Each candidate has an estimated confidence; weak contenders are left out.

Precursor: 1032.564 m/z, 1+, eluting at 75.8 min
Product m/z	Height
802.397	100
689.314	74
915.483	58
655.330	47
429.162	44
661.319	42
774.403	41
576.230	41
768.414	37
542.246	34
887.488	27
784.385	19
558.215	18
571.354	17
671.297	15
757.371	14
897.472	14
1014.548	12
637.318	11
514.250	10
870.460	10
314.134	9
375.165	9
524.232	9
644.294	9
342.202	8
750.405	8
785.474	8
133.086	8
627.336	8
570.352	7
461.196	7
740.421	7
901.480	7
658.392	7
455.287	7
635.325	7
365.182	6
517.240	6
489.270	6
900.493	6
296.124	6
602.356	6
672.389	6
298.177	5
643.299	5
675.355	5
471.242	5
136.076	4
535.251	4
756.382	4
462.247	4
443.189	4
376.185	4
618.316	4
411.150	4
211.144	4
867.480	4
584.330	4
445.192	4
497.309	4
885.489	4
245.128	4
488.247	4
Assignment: FPSEDILLV
Conf.: 0.99
PTMs: none | Formula: C49H77N9O15 | Calculated monoisotopic mass: 1031.5539 Da | Matched intensity: 68% | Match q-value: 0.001 | Species: Homo sapiens | Observed mass: 1031.557 Da | Order not fixed by the main ion series: S3-D5
Identified fragments:
mz,ion
885.489,y8
245.128,b2
576.230,b5
689.314,b6
802.397,b7
915.483,b8
867.480,y8-H2O
443.189,b4-H2O
558.215,b5-H2O
671.297,b6-H2O
784.385,b7-H2O
897.472,b8-H2O
661.319,a6
774.403,a7
887.488,a8
1014.548,p-H2O
296.124,int. PSE-H2O
314.134,int. PSE
342.202,int. DIL
429.162,int. PSED
445.192,int. SEDI
455.287,int. DILL
471.242,int. EDIL
542.246,int. PSEDI
655.330,int. PSEDIL

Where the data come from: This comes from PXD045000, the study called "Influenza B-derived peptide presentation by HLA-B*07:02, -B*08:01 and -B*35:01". Species sampled: Homo sapiens. Experimental condition: strain: C1R.B*35:01; material: B-lymphoblastoid cells; genotype: transfected with HLA-B*35:01; treatment: uninfected; extract: HLA class I peptides immunopurified with W6/32 antibody; fraction: pool 9. Digestion: none; peptides measured without protease treatment. Spectra from Q Exactive.